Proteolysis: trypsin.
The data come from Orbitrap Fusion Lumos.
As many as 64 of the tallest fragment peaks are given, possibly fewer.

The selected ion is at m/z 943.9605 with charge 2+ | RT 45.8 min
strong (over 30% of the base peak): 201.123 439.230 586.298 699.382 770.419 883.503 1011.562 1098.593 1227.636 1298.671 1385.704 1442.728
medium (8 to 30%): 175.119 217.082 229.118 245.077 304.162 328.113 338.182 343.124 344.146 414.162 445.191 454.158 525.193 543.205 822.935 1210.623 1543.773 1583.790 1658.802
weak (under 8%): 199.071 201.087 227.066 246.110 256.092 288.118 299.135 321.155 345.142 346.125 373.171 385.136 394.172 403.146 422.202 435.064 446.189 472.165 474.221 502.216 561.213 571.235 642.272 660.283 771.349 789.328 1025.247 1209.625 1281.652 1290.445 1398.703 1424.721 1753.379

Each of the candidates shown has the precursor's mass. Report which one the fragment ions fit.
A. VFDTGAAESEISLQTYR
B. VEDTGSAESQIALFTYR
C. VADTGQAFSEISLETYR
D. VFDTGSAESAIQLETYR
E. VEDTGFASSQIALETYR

VEDTGSAESQIALFTYR, listed as B. b and y ions with a match: 4 for A, 21 for B, 3 for C, 5 for D and 11 for E.

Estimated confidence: 0.99
Ions assigned:
175.12,y1
199.07,internal-DT-H2O
201.09,internal-AE
201.12,a2
217.08,internal-DT
227.07,internal-ED-H2O
229.12,b2
245.08,internal-ED
246.11,internal-TGS
288.12,internal-SAE
321.16,y2-NH3
328.11,internal-EDT-H2O
338.18,y2
344.15,b3
345.14,internal-ESQ
346.13,internal-EDT
403.15,internal-EDTG
422.20,y3-NH3
439.23,y3
445.19,b4
474.22,a5
502.22,b5
571.24,b6-H2O
586.30,y4
642.27,b7-H2O
660.28,b7
699.38,y5
770.42,y6
789.33,b8
883.50,y7
1011.56,y8
1098.59,y9
1209.63,y10-H2O
1227.64,y10
1281.65,y11-NH3
1298.67,y11
1385.70,y12
1424.72,y13-H2O
1442.73,y13
1543.77,y14
1658.80,y15